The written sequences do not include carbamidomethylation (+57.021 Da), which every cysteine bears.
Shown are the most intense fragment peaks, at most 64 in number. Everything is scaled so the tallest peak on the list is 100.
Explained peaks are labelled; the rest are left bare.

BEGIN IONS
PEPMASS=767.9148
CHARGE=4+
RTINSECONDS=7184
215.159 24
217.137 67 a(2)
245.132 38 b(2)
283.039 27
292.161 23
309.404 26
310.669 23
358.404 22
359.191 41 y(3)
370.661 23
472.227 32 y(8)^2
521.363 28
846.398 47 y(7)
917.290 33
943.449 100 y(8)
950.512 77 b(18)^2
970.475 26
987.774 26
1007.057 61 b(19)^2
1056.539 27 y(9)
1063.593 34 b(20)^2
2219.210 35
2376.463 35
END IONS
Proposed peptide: LMANPNHLSTLVNRPALGILPPENFPDK
ID confidence: 60%
Other contenders: another sequence or form, 40%
Observed mass: 3067.630 Da

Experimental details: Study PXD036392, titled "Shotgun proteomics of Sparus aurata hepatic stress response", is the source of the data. Taxon: Sparus aurata. The sample was digested using trypsin. These spectra were measured on Q Exactive.